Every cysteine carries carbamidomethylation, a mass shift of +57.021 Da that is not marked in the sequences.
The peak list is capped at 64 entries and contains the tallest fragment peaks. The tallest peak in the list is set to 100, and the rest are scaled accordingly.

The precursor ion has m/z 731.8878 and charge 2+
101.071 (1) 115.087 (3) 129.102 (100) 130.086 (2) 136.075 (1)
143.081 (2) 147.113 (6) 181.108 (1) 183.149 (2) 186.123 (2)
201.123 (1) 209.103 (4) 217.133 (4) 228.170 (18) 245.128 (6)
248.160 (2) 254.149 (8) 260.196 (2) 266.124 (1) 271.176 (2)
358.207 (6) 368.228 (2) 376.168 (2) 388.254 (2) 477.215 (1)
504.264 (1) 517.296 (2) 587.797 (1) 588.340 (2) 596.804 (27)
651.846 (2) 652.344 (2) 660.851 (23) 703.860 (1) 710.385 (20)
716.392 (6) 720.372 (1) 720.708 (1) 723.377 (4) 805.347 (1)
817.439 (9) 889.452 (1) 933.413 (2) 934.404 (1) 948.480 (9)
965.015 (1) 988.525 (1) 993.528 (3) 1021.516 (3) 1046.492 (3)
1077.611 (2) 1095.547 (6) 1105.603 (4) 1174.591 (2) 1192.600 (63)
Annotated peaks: 101.071 = imm. Q, 115.087 = a1, 129.102 = y1-H2O, 130.086 = y1-NH3, 143.081 = b1, 147.113 = y1, 217.133 = int. PF-CO, 245.128 = int. PF, 254.149 = b2-NH3, 260.196 = y2, 271.176 = b2, 368.228 = b3, 376.168 = int. PFM, 388.254 = y3, 477.215 = int. PFMT, 504.264 = int. KPFM, 517.296 = y4, 587.797 = y11-H2O^2+, 588.340 = y5, 596.804 = y11^2+, 651.846 = y12-H2O^2+, 652.344 = y12-NH3^2+, 660.851 = y12^2+, 716.392 = y7, 723.377 = prec-NH3^2+, 817.439 = y8, 948.480 = y9, 1095.547 = y10, 1174.591 = y11-H2O, 1192.600 = y11
Putative peptide: [+43.0058]-VKPFMTGAAEQIK
Confidence: confident, 99%
Close rivals: nothing close
Precursor mass error: -2.7 ppm; Matched intensity: 78%; Cleavages seen: 11 of 12; Residues whose order the peaks leave open: G7-A8

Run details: The material is from Homo sapiens. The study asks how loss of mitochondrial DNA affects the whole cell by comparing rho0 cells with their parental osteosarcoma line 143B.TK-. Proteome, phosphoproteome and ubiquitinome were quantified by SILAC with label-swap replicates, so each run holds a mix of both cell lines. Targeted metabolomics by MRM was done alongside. Sample details: material: cells; strain: 143B.TK- and its rho0 derivative (mixed); method: SILAC labelling, Q Exactive; silac mix: rho0 cells versus parental 143B.TK- cells. Protease used: trypsin. Ions fragmented via HCD.